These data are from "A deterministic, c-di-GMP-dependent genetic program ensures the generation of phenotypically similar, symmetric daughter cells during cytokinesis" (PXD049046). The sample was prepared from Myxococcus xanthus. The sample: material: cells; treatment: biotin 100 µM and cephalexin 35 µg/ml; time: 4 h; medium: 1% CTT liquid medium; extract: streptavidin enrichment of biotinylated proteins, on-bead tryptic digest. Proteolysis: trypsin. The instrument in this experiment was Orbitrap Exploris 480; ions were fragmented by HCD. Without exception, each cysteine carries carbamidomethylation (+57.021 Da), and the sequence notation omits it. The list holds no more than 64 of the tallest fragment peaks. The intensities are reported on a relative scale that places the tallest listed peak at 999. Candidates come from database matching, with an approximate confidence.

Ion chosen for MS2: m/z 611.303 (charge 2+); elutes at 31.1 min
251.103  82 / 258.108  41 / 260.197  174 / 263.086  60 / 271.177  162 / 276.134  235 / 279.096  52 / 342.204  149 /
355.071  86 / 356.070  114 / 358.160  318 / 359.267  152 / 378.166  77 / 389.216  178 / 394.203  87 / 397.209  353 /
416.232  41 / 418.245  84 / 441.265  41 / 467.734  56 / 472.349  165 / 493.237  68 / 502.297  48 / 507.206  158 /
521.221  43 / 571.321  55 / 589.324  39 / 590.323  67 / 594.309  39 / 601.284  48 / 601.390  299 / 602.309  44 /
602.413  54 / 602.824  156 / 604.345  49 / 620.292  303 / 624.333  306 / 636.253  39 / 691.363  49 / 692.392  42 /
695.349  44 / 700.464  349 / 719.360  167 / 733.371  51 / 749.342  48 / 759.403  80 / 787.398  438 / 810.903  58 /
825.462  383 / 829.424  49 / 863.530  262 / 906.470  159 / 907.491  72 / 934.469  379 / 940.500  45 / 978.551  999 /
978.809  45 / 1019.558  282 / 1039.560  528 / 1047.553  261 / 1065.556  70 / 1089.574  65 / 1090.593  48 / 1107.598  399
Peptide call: FQLLSLEGAED (0.90)
Mods: none
Monoisotopic mass: 1220.5925 Da
Matched intensity: 7%
Bonds covered: 5 of 10
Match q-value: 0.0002
Protein: DUF2169 domain-containing protein (MXAN_2096, Q1DAJ9)
Taxon: Myxococcus xanthus
Precursor neutral mass: 1220.591 Da
Order not shown by the fragments: F1-Q2, L6-A9, E10-D11
Explained peaks:
263.086	y2
276.134	b2
389.216	b3
502.297	b4
571.321	b5-18
589.324	b5
602.309	parent-18^2
Looks chimeric with: LEDYVELVLK, 2+, precursor 610.84. Ions: y2 260.197, b3 358.160, y4 472.349, b4 521.221, y5 601.390, b5 620.292, y8 978.551